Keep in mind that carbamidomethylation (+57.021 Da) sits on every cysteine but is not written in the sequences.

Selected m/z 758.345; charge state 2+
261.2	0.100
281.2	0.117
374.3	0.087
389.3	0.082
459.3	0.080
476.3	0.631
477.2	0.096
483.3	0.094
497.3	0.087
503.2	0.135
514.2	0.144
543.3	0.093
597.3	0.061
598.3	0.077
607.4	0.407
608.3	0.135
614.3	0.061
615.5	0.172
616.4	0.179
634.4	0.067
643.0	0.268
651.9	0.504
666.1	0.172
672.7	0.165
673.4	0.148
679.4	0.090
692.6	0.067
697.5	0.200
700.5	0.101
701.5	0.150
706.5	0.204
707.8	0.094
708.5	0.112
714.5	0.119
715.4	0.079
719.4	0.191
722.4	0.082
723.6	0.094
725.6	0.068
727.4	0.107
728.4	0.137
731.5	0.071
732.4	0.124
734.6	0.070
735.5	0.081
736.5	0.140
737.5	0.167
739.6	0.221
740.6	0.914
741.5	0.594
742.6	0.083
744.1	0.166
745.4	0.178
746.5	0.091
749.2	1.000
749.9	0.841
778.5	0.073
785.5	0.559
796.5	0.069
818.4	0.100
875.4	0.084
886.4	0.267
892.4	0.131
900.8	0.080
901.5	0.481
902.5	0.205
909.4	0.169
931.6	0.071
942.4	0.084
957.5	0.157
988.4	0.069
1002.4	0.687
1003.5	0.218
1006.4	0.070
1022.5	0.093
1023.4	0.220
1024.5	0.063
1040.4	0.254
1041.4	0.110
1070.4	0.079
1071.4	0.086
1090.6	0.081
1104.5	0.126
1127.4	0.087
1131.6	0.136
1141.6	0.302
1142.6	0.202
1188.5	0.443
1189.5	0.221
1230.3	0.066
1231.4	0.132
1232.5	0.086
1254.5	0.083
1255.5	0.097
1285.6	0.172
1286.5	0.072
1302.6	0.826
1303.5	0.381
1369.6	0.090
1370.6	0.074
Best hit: NVNGETFFMSQNK
Estimated confidence: high, 99%
Runners-up: -
Modified residues: none | Elemental formula: C65H98N18O22S | Calculated monoisotopic mass: 1514.6824 Da | Matched intensity: 47% | Bonds covered: 11 of 12 | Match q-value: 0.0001 | Measured neutral mass: 1514.675 Da | Stretches of unproven order: none
Peak labels:
| m/z | ion |
|---|---|
| 749.2 | precursor-18^2+ |
| 1302.6 | y11 |
| 1002.4 | y8 |
| 476.3 | y4 |
| 651.9 | y11^2+ |
| 901.5 | y7 |
| 1188.5 | y10 |
| 607.4 | y5 |
| 1303.5 | y11 isotope |
| 1040.4 | b9 |
| 1189.5 | y10 isotope |
| 1023.4 | b9-17 |
| 1003.5 | y8 isotope |
| 902.5 | y7 isotope |
| 745.4 | b7-17 |
| 1285.6 | y11-17 |
| 909.4 | b8 |
| 701.5 | y12^2+ |
| 514.2 | b5 |
| 1131.6 | y9 |
| 608.3 | y5 isotope |
| 892.4 | b8-17 |
| 1041.4 | b9 isotope |
| 261.2 | y2 |
| 1255.5 | b11 |
| 477.2 | y4 isotope |
| 1022.5 | b9-18 |
| 746.5 | b7-17 isotope |
| 1369.6 | b12 |
| 497.3 | b5-17 |
| 389.3 | y3 |
| 459.3 | y4-17 |
| 598.3 | b6-17 |
| 1370.6 | b12 isotope |
| 1286.5 | y11-17 isotope |
| 1024.5 | b9-17 isotope |
| 597.3 | b6-18 |

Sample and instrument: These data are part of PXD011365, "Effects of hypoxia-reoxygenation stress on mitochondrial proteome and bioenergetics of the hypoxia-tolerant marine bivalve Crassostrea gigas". Organism of origin: Magallana gigas. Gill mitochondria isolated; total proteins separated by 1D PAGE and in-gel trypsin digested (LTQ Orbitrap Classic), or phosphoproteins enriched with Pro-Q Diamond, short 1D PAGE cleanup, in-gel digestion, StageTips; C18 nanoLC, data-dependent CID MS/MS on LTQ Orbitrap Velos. The sample: material: gill mitochondria; extract: phosphoprotein-enriched mitochondrial proteins. The enzyme used for digestion was trypsin. Which fragmentation method? CID. Fragment masses are of low resolution, good to about 0.5 m/z.